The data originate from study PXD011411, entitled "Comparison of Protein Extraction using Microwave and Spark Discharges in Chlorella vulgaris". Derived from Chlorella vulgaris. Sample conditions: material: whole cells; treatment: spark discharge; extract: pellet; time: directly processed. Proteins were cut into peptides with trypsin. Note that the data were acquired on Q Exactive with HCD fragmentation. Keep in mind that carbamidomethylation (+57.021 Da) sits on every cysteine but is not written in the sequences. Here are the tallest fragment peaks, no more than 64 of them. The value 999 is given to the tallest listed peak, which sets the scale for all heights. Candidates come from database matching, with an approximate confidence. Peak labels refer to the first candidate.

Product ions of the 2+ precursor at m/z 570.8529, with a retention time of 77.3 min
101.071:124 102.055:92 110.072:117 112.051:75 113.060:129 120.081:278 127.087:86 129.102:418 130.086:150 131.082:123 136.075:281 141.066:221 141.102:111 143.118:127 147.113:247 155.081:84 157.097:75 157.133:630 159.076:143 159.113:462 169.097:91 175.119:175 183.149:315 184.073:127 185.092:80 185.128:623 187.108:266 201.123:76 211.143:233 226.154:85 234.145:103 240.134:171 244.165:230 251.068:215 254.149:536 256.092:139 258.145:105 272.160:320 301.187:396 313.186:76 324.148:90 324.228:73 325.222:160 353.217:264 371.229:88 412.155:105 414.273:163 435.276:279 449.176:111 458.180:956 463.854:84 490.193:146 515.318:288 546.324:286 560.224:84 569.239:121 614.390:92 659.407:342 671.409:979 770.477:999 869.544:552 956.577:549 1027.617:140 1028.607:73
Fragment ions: 147.11: y1, 244.17: y2, 301.19: y3, 414.27: y4, 515.32: y5, 614.39: y6, 671.41: y7, 770.48: y8, 869.54: y9, 435.28: y9 2+, 956.58: y10, 1027.62: y11, 185.13: b2, 272.16: b3, 371.23: b4, 129.10: y1-H2O, 130.09: y1-NH3, 226.15: y2-H2O, 254.15: b3-H2O, 353.22: b4-H2O, 157.13: a2, 127.09: internal GP-CO, 131.08: internal AS-CO, 141.07: internal AS-H2O, 155.08: internal GP, 157.10: internal VG, 159.08: internal AS, 159.11: internal SV-CO, 169.10: internal SV-H2O, 187.11: internal SV, 201.12: internal VT, 240.13: internal ASV-H2O, 258.15: internal ASV
Putative peptide: LASVVGVTLGPK (0.99)
Mods: none; Error: -0.1 ppm; Explained intensity: 65%; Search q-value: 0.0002; Organism: Chlorella vulgaris; Order not fixed by the main ion series: none